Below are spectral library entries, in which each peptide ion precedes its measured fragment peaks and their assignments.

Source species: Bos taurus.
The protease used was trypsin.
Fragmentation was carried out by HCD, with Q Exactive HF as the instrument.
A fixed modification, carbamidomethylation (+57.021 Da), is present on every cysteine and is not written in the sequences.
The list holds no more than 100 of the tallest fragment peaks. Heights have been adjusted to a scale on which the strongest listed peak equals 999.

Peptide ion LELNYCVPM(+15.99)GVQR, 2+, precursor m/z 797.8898
147.113 107
154.012 50
175.120 70 y1+
184.919 49
200.141 50
201.124 83
204.135 121
213.087 67
215.140 157 a2+
216.602 631
226.118 74
228.135 152
229.117 63
230.113 102
243.134 442 b2+
244.132 111
258.108 50
272.175 59
303.179 118 y2+
303.987 157
325.185 80
331.165 70
356.220 97 b3+
360.696 54
391.198 111 LNY internal
396.221 66
425.242 88
438.142 82 NYC internal
459.265 72 y4+
470.262 71 b4+
548.273 230
629.297 146
633.321 118 b5+
639.353 289
640.367 93
653.317 67
700.349 63
703.357 999 y6+
705.349 73
762.341 77
788.887 74 p-H2O++
802.425 241 y7+
803.448 74
813.449 117
898.454 138 y8-CH4SO+
899.432 102
912.416 71
926.533 60
957.436 71
962.450 390 y8+
1061.522 69 y9-CH4SO+
1081.546 97
1110.557 98
1125.511 199 y9+
1236.594 163
1237.598 212
1238.604 311
1239.573 239 y10+
1240.558 102
Assignment confidence: 99%